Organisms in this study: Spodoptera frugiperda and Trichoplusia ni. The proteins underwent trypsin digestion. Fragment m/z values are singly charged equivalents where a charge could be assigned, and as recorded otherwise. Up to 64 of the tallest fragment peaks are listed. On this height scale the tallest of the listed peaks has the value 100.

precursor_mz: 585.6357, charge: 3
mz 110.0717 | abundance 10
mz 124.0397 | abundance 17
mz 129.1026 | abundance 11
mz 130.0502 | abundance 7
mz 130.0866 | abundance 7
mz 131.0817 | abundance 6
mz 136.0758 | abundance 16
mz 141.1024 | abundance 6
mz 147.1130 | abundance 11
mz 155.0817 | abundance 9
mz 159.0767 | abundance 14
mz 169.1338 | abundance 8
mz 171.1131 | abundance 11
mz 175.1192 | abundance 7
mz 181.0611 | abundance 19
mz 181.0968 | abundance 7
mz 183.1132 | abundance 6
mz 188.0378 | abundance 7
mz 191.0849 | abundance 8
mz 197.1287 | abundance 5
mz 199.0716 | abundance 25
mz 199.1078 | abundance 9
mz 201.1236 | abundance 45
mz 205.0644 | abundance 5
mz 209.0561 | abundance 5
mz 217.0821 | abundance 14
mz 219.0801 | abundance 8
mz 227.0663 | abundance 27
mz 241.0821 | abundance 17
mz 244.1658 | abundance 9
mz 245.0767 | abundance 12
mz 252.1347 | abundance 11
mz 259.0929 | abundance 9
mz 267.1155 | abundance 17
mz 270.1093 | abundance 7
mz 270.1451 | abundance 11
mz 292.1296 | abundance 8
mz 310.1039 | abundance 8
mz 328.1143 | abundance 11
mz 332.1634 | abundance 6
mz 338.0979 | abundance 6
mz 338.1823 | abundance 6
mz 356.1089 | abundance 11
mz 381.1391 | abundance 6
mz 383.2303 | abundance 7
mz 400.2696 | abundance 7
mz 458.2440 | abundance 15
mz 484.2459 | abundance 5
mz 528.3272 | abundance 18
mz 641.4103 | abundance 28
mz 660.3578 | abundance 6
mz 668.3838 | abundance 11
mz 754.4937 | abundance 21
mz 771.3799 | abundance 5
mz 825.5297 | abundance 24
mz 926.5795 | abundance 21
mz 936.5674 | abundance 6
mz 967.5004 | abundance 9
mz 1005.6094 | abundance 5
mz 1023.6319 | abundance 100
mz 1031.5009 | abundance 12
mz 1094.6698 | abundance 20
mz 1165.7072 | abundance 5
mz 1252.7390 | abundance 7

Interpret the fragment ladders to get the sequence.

Precursor: m/z 585.6357; charge: 3+; neutral mass: 1753.885 Da.

The y ions, taken from the C-terminus, build up from water plus a proton (19.018):
y1 147.1130: +128.0952 = K
y2 244.1658: +97.0528 = P
y3 400.2696: +156.1038 = R
y4 528.3272: +128.0576 = Q
y5 641.4103: +113.0831 = L/I
y6 754.4937: +113.0834 = L/I
y7 825.5297: +71.0360 = A
y8 926.5795: +101.0498 = T
y9 1023.6319: +97.0524 = P
y10 1094.6698: +71.0379 = A
y11 1165.7072: +71.0374 = A
y12 1252.7390: +87.0318 = S
Subtract the last y ion from the whole peptide (MH+): 502.15 = residues not identified by this step

These singly charged ions give only part of the sequence: {502.15}SAAPTALLQRPK. Any L could be I.

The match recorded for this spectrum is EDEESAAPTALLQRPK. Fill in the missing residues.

502.15: EDEE, 502.155 by calculation
Total: 1753.885 Da calculated, 1753.885 Da from the precursor.

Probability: 99%
Interpreted peaks:
ion	m/z
y1	147.1130
y2	244.1658
y3	400.2696
y4	528.3272
y5	641.4103
y6	754.4937
y7	825.5297
y8	926.5795
y9	1023.6319
y10	1094.6698
y11	1165.7072
y12	1252.7390
b2	245.0767
y1-H2O	129.1026
y1-NH3	130.0866
b2-H2O	227.0663
b3-H2O	356.1089
a2	217.0821
internal SA-CO	131.0817
internal SA	159.0767
internal PT-CO	171.1131
internal PT-H2O	181.0968
internal PT	199.1078
internal EE-H2O	241.0821
internal APT-H2O	252.1347
internal EE	259.0929
internal APT	270.1451
internal PTAL	383.2303